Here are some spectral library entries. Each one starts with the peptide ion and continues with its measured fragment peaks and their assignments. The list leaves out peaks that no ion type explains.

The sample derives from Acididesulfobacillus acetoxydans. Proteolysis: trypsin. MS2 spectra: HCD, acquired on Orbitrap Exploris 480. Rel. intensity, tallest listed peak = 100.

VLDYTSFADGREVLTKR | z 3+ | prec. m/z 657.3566
120.081,7% <imm F>
136.076,7% <imm Y>
175.120,15% <y1>
185.166,44% <a2>
201.125,6% <int. LD-CO>
213.161,15% <b2>
229.120,3% <int. LD>
328.188,11% <b3>
479.797,19% <y8++>
572.826,4% <y10++>
646.362,6% <y11++>
689.879,19% <y12++>
740.403,33% <y13++>
812.924,4% <y14-H2O++>
821.936,34% <y14++>
870.447,6% <y15-H2O++>
870.942,13% <y15-NH3++>
879.451,100% <y15++>
935.993,28% <y16++>
Est. probability: 0.99

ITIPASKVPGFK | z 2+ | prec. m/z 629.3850
129.103,3% <y1-H2O>
130.087,1% <y1-NH3>
141.103,3% <int. PA-CO>
147.114,4% <y1>
169.098,4% <int. PA>
187.145,11% <a2>
197.129,21% <b2-H2O>
215.140,27% <b2>
294.184,2% <y2>
310.214,19% <b3-H2O>
351.206,1% <y3>
381.732,2% <y7++>
384.227,8% <int. PASK>
417.248,3% <y8++>
430.245,2% <y4-H2O>
448.258,38% <y4>
456.770,6% <y9-H2O++>
465.776,100% <y9++>
483.294,15% <int. PASKV>
522.319,16% <y10++>
547.324,6% <y5>
572.844,1% <y11++>
580.348,1% <int. PASKVP>
675.417,2% <y6>
762.453,12% <y7>
810.511,2% <b8>
833.492,12% <y8>
912.538,2% <y9-H2O>
930.546,89% <y9>
1043.633,6% <y10>
1144.686,3% <y11>
Est. probability: 0.99

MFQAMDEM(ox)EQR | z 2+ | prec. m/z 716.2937
101.071,56% <imm Q>
102.055,21% <imm E>
104.054,23% <imm M>
120.081,33% <imm F>
175.120,62% <y1>
251.123,100% <a2>
407.178,32% <b3>
568.230,44% <y9-H2O++>
823.325,36% <y6>
890.366,30% <y7-CH4SO>
954.363,64% <y7>
1025.400,93% <y8>
1089.470,23% <y9-CH4SO>
1153.480,31% <y9>
Est. probability: 0.98